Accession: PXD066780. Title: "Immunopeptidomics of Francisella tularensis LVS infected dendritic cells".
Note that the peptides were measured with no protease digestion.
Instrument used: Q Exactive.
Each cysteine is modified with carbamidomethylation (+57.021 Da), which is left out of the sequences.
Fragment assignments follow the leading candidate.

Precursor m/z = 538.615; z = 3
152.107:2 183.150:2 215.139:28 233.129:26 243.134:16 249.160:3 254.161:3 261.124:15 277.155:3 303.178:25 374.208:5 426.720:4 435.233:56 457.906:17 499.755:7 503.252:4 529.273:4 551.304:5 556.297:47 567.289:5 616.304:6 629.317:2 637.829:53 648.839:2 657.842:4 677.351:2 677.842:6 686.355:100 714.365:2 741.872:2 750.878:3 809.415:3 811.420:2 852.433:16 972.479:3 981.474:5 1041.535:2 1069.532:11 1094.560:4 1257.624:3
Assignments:
a2	215.139
int(PY-CO)	233.129
b2	243.134
int(YL-CO)	249.160
int(PR)	254.161
int(PY)	261.124
int(YL)	277.155
y3	303.178
int(PYL)	374.208
y8-NH3++	426.720
y8++	435.233
y12+++	457.906
y9++	499.755
b4	503.252
y5	529.273
y10++	556.297
int(PRSPE)	567.289
y6	616.304
y11-NH3++	629.317
y11++	637.829
y12-H2O++	677.351
y12-NH3++	677.842
y12++	686.355
y13-H2O++	741.872
y13++	750.878
y8-NH3	852.433
y9-NH3	981.474
y10-NH3	1094.560
y11-NH3	1257.624
Proposed peptides:
#1 LEPYLEPRSPEARG 99%
Formula: C71H112N20O23
Theoretical neutral mass: 1612.8209 Da
Bond coverage: 9 of 13